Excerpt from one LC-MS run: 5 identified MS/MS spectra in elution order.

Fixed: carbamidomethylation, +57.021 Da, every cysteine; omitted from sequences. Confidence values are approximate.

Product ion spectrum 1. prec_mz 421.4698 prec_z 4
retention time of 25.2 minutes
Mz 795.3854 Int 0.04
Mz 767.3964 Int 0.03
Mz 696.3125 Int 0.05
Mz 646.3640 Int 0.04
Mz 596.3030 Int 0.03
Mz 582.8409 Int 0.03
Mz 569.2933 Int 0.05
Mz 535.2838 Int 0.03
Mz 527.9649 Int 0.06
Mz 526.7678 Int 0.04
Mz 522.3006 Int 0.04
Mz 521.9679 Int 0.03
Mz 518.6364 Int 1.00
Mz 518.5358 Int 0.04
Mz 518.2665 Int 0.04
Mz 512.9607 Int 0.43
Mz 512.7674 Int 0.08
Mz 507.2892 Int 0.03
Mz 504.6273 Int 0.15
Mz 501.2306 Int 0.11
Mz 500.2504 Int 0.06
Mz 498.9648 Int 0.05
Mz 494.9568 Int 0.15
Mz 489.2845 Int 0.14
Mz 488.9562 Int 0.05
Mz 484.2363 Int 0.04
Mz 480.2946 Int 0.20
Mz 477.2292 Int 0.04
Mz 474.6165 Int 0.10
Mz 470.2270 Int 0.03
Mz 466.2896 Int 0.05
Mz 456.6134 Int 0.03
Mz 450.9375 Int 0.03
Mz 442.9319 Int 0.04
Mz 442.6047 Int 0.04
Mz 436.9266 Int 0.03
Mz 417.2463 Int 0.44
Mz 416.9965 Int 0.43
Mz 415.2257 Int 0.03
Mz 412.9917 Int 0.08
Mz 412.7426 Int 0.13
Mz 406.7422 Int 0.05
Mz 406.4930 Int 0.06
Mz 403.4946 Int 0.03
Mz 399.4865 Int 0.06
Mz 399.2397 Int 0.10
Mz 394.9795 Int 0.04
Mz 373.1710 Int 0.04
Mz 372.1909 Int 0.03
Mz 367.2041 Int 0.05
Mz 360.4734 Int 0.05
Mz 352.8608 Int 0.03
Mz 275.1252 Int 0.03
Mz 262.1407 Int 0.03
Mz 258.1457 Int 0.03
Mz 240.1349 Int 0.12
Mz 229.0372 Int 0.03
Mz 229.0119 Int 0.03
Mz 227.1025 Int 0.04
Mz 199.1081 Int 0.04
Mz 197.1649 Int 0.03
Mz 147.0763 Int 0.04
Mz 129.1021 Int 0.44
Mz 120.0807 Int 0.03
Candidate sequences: {"KEPEPKDEVLQQKD": "high, 90%"}
Bond coverage: 6 of 13
Protein: Microtubule-associated protein 1A (MAP1A, P78559)
Ion assignments:
Mz 795.3854 Int 0.04 ?
Mz 767.3964 Int 0.03 ?
Mz 696.3125 Int 0.05 ?
Mz 646.3640 Int 0.04 ?
Mz 596.3030 Int 0.03 ?
Mz 582.8409 Int 0.03 ?
Mz 569.2933 Int 0.05 ?
Mz 535.2838 Int 0.03 ?
Mz 527.9649 Int 0.06 ?
Mz 526.7678 Int 0.04 b9++
Mz 522.3006 Int 0.04 ?
Mz 521.9679 Int 0.03 ?
Mz 518.6364 Int 1.00 ?
Mz 518.5358 Int 0.04 ?
Mz 518.2665 Int 0.04 y4
Mz 512.9607 Int 0.43 ?
Mz 512.7674 Int 0.08 ?
Mz 507.2892 Int 0.03 ?
Mz 504.6273 Int 0.15 ?
Mz 501.2306 Int 0.11 y4-NH3
Mz 500.2504 Int 0.06 y4-H2O
Mz 498.9648 Int 0.05 ?
Mz 494.9568 Int 0.15 ?
Mz 489.2845 Int 0.14 ?
Mz 488.9562 Int 0.05 ?
Mz 484.2363 Int 0.04 b4
Mz 480.2946 Int 0.20 ?
Mz 477.2292 Int 0.04 b8++
Mz 474.6165 Int 0.10 ?
Mz 470.2270 Int 0.03 ?
Mz 466.2896 Int 0.05 ?
Mz 456.6134 Int 0.03 ?
Mz 450.9375 Int 0.03 ?
Mz 442.9319 Int 0.04 ?
Mz 442.6047 Int 0.04 ?
Mz 436.9266 Int 0.03 ?
Mz 417.2463 Int 0.44 ?
Mz 416.9965 Int 0.43 ?
Mz 415.2257 Int 0.03 ?
Mz 412.9917 Int 0.08 ?
Mz 412.7426 Int 0.13 ?
Mz 406.7422 Int 0.05 ?
Mz 406.4930 Int 0.06 ?
Mz 403.4946 Int 0.03 ?
Mz 399.4865 Int 0.06 ?
Mz 399.2397 Int 0.10 ?
Mz 394.9795 Int 0.04 ?
Mz 373.1710 Int 0.04 y3-NH3
Mz 372.1909 Int 0.03 y3-H2O
Mz 367.2041 Int 0.05 ?
Mz 360.4734 Int 0.05 ?
Mz 352.8608 Int 0.03 ?
Mz 275.1252 Int 0.03 ?
Mz 262.1407 Int 0.03 y2
Mz 258.1457 Int 0.03 b2
Mz 240.1349 Int 0.12 b2-H2O
Mz 229.0372 Int 0.03 ?
Mz 229.0119 Int 0.03 ?
Mz 227.1025 Int 0.04 ?
Mz 199.1081 Int 0.04 ?
Mz 197.1649 Int 0.03 ?
Mz 147.0763 Int 0.04 ?
Mz 129.1021 Int 0.44 ?
Mz 120.0807 Int 0.03 ?

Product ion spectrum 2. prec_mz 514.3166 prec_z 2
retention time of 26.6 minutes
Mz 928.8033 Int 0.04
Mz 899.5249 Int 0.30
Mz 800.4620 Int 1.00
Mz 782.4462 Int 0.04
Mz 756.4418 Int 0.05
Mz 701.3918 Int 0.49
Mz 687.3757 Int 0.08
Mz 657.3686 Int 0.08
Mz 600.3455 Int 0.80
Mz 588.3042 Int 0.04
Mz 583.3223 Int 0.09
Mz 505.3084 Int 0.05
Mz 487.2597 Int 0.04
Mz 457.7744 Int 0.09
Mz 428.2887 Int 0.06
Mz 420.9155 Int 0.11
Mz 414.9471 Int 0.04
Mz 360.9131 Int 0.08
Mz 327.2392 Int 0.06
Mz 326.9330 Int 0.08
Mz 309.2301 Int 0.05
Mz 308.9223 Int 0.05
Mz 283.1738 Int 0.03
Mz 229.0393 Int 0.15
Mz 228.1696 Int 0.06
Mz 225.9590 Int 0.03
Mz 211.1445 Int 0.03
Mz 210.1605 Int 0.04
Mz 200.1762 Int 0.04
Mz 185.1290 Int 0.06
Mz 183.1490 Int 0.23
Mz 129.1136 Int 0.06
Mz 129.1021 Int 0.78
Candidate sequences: {"KVVTPGASRL": "high, 90%"}
Bond coverage: 4 of 9
Protein: SRC kinase signaling inhibitor 1 (SRCIN1, Q9C0H9)
Ion assignments:
Mz 928.8033 Int 0.04 ?
Mz 899.5249 Int 0.30 y9
Mz 800.4620 Int 1.00 y8
Mz 782.4462 Int 0.04 y8-H2O
Mz 756.4418 Int 0.05 ?
Mz 701.3918 Int 0.49 y7
Mz 687.3757 Int 0.08 ?
Mz 657.3686 Int 0.08 ?
Mz 600.3455 Int 0.80 y6
Mz 588.3042 Int 0.04 ?
Mz 583.3223 Int 0.09 y6-NH3
Mz 505.3084 Int 0.05 prec-H2O++
Mz 487.2597 Int 0.04 ?
Mz 457.7744 Int 0.09 ?
Mz 428.2887 Int 0.06 b4
Mz 420.9155 Int 0.11 ?
Mz 414.9471 Int 0.04 ?
Mz 360.9131 Int 0.08 ?
Mz 327.2392 Int 0.06 b3
Mz 326.9330 Int 0.08 ?
Mz 309.2301 Int 0.05 b3-H2O
Mz 308.9223 Int 0.05 ?
Mz 283.1738 Int 0.03 b6-NH3++
Mz 229.0393 Int 0.15 ?
Mz 228.1696 Int 0.06 b2
Mz 225.9590 Int 0.03 ?
Mz 211.1445 Int 0.03 b2-NH3
Mz 210.1605 Int 0.04 b2-H2O
Mz 200.1762 Int 0.04 a2
Mz 185.1290 Int 0.06 ?
Mz 183.1490 Int 0.23 ?
Mz 129.1136 Int 0.06 immonium R
Mz 129.1021 Int 0.78 ?

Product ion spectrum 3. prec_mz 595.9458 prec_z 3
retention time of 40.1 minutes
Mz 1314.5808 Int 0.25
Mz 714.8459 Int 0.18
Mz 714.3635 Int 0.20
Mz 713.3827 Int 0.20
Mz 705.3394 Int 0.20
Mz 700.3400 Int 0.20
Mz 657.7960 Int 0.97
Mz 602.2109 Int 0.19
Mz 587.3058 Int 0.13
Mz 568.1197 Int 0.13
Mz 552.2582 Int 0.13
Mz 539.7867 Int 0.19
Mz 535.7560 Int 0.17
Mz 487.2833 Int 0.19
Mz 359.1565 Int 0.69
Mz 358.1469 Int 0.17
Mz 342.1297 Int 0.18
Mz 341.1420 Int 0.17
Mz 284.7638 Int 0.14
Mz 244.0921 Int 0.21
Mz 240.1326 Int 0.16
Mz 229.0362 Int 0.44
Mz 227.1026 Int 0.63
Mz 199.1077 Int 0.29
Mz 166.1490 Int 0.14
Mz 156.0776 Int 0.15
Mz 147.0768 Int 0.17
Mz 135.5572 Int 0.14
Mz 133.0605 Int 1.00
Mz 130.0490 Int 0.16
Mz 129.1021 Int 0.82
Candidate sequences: {"KETKPEPMEEDLPEN": "high, 90%"}
Bond coverage: 6 of 14
Protein: Stress-induced-phosphoprotein 1 (STIP1, P31948)
Ion assignments:
Mz 1314.5808 Int 0.25 b11
Mz 714.8459 Int 0.18 ?
Mz 714.3635 Int 0.20 ?
Mz 713.3827 Int 0.20 b6
Mz 705.3394 Int 0.20 b12-H2O++
Mz 700.3400 Int 0.20 ?
Mz 657.7960 Int 0.97 b11++
Mz 602.2109 Int 0.19 internal-PMEED
Mz 587.3058 Int 0.13 ?
Mz 568.1197 Int 0.13 ?
Mz 552.2582 Int 0.13 ?
Mz 539.7867 Int 0.19 ?
Mz 535.7560 Int 0.17 b9++
Mz 487.2833 Int 0.19 b4
Mz 359.1565 Int 0.69 y3
Mz 358.1469 Int 0.17 ?
Mz 342.1297 Int 0.18 y3-NH3
Mz 341.1420 Int 0.17 y3-H2O
Mz 284.7638 Int 0.14 ?
Mz 244.0921 Int 0.21 y2-H2O
Mz 240.1326 Int 0.16 b2-H2O
Mz 229.0362 Int 0.44 ?
Mz 227.1026 Int 0.63 internal-PE
Mz 199.1077 Int 0.29 internal-PE-CO
Mz 166.1490 Int 0.14 ?
Mz 156.0776 Int 0.15 ?
Mz 147.0768 Int 0.17 ?
Mz 135.5572 Int 0.14 ?
Mz 133.0605 Int 1.00 y1
Mz 130.0490 Int 0.16 ?
Mz 129.1021 Int 0.82 ?

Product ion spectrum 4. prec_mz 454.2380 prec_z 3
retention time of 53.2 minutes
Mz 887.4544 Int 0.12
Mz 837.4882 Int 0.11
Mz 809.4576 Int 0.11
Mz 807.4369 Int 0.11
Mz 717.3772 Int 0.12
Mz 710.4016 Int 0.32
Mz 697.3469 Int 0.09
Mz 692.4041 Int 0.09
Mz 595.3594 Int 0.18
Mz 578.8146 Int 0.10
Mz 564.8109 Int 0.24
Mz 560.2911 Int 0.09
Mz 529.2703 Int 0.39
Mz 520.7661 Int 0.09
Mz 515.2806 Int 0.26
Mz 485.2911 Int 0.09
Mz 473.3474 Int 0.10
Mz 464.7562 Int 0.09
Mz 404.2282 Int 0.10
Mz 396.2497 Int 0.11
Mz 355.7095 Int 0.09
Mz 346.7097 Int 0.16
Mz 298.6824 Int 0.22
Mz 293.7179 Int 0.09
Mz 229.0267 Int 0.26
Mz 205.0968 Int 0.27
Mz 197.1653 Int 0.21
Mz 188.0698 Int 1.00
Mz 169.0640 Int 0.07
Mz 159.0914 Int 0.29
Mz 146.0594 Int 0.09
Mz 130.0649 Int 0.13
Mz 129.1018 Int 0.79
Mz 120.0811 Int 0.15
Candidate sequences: {"KICIEQREVW": "high, 90%"}
Bond coverage: 4 of 9
Protein: Rabphilin-3A (RPH3A, Q9Y2J0)
Ion assignments:
Mz 887.4544 Int 0.12 ?
Mz 837.4882 Int 0.11 ?
Mz 809.4576 Int 0.11 ?
Mz 807.4369 Int 0.11 ?
Mz 717.3772 Int 0.12 y5
Mz 710.4016 Int 0.32 ?
Mz 697.3469 Int 0.09 ?
Mz 692.4041 Int 0.09 ?
Mz 595.3594 Int 0.18 ?
Mz 578.8146 Int 0.10 b9++
Mz 564.8109 Int 0.24 ?
Mz 560.2911 Int 0.09 ?
Mz 529.2703 Int 0.39 b8++
Mz 520.7661 Int 0.09 b8-NH3++
Mz 515.2806 Int 0.26 ?
Mz 485.2911 Int 0.09 ?
Mz 473.3474 Int 0.10 ?
Mz 464.7562 Int 0.09 b7++
Mz 404.2282 Int 0.10 ?
Mz 396.2497 Int 0.11 ?
Mz 355.7095 Int 0.09 ?
Mz 346.7097 Int 0.16 ?
Mz 298.6824 Int 0.22 ?
Mz 293.7179 Int 0.09 ?
Mz 229.0267 Int 0.26 ?
Mz 205.0968 Int 0.27 y1
Mz 197.1653 Int 0.21 ?
Mz 188.0698 Int 1.00 ?
Mz 169.0640 Int 0.07 ?
Mz 159.0914 Int 0.29 immonium W
Mz 146.0594 Int 0.09 ?
Mz 130.0649 Int 0.13 ?
Mz 129.1018 Int 0.79 ?
Mz 120.0811 Int 0.15 ?

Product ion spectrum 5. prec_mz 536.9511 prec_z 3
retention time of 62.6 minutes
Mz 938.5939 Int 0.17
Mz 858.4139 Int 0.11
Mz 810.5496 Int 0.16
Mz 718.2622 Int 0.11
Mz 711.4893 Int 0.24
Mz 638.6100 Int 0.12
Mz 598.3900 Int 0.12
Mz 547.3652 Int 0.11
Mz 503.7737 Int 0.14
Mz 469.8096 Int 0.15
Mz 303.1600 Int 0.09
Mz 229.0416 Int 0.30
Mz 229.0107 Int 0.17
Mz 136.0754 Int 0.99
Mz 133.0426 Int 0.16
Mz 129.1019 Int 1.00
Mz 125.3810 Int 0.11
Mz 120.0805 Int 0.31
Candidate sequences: {"KKLLDLVQQSCNY": "high, 90%"}
Bond coverage: 5 of 12
Protein: NHP2-like protein 1 (SNU13, P55769)
Ion assignments:
Mz 938.5939 Int 0.17 b8
Mz 858.4139 Int 0.11 ?
Mz 810.5496 Int 0.16 b7
Mz 718.2622 Int 0.11 ?
Mz 711.4893 Int 0.24 b6
Mz 638.6100 Int 0.12 ?
Mz 598.3900 Int 0.12 b5
Mz 547.3652 Int 0.11 ?
Mz 503.7737 Int 0.14 ?
Mz 469.8096 Int 0.15 b8++
Mz 303.1600 Int 0.09 ?
Mz 229.0416 Int 0.30 ?
Mz 229.0107 Int 0.17 ?
Mz 136.0754 Int 0.99 immonium Y
Mz 133.0426 Int 0.16 immonium C(cam)
Mz 129.1019 Int 1.00 b2++
Mz 125.3810 Int 0.11 ?
Mz 120.0805 Int 0.31 ?

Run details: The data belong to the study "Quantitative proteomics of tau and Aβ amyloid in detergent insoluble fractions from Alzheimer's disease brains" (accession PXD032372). Source species: Homo sapiens. 1% sarkosyl extraction of frontal cortex, 100,000g pellet, trypsin or Lys-N digestion, stable isotope labelled standards, label-free LC-MS/MS on Orbitrap. Proteolysis: Lys-N. Instrument: Orbitrap Eclipse; fragmentation: HCD.